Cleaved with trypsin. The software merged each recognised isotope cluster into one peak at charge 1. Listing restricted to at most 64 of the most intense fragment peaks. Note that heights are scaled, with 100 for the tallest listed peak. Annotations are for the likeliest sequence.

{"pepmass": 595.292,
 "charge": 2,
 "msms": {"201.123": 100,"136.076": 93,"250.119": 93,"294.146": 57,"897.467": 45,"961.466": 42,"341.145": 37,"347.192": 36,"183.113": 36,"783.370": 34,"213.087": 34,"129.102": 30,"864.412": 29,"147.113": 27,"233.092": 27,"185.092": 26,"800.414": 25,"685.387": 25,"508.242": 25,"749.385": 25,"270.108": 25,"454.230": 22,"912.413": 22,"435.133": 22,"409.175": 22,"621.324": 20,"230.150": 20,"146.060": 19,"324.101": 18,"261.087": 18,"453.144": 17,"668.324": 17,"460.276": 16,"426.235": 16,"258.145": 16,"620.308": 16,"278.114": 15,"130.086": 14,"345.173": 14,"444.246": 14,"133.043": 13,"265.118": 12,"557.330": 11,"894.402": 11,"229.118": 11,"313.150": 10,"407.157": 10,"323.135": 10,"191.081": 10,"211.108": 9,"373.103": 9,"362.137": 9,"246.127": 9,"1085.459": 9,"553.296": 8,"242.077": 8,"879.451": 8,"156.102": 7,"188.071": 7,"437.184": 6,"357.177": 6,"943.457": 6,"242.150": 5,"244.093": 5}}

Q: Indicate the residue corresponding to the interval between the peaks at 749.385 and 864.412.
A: Difference 115.027, in line with aspartate (D) (residue mass 115.027).

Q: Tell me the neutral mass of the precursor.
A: 1188.569 Da, where the mass equals 2 times (m/z − 1.00728).

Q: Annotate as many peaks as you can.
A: 147.11 is y1 +K; 294.15 is y2 +M[Oxidation]; 409.18 is y3 +D; 508.24 is y4 +V; 621.32 is y5 +I; 749.39 is y7 +GA; 864.41 is y8 +D; 961.47 is y9 +P; 229.12 is b2 +EV; 129.10 is y1-H2O; 130.09 is y1-NH3; 230.15 is y2-CH4SO; 444.25 is y4-CH4SO; 557.33 is y5-CH4SO; 685.39 is y7-CH4SO; 800.41 is y8-CH4SO; 897.47 is y9-CH4SO; 943.46 is y9-H2O; 211.11 is b2-H2O; 201.12 is a2; 242.15 is int GAI; 244.09 is int DGA; 270.11 is int PDG; 341.15 is int PDGA; 357.18 is int DGAI; 362.14 is int VDM[Oxidation]; 454.23 is int PDGAI; 553.30 is int PDGAIV

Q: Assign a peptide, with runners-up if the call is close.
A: EVPDGAIVDM[Oxidation]K
Confidence in the match: firm, 99%

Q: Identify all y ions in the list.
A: y1, y2, y3, y4, y5, y7, y8 and y9.